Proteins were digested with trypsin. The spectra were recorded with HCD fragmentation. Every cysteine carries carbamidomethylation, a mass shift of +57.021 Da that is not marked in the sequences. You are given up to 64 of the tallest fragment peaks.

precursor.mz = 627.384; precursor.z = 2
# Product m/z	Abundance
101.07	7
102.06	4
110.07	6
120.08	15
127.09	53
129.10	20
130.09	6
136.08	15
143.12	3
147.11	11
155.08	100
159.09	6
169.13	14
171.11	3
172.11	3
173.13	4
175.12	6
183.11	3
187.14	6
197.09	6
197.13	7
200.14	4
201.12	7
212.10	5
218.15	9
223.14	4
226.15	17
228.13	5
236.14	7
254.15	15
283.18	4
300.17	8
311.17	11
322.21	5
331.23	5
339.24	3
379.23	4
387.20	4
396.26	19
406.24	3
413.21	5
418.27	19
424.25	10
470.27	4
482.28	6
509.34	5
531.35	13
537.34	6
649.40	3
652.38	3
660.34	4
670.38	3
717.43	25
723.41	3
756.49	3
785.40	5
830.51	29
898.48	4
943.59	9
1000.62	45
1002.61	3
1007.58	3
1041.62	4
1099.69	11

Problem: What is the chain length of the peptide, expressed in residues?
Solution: 12 residues.

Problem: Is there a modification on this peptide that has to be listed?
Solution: No, there is none to report.

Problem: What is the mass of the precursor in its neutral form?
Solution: (m/z − 1.00728) × 2 = 1252.753 Da.

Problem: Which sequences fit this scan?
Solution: GPVGLLWLSLAK (firm)

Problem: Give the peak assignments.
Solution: a2 = 127.09, y1-H2O = 129.10, y1-NH3 = 130.09, int(GL-CO) = 143.12, y1 = 147.11, b2 = 155.08, immonium W = 159.09, int(PV-CO) = 169.13, int(GL) = 171.11, int(PV) = 197.13, y2-H2O = 200.14, y2-NH3 = 201.12, y2 = 218.15, a3 = 226.15, b3-H2O = 236.14, b3 = 254.15, a4 = 283.18, int(LW) = 300.17, b4 = 311.17, y3 = 331.23, int(WLS) = 387.20, a5 = 396.26, b5-H2O = 406.24, y4 = 418.27, b5 = 424.25, int(GLLW) = 470.27, a6 = 509.34, y5 = 531.35, b6 = 537.34, y6 = 717.43, y7 = 830.51, y8 = 943.59, y9 = 1000.62, y10 = 1099.69

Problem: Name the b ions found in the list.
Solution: b2, b3, b4, b5 and b6.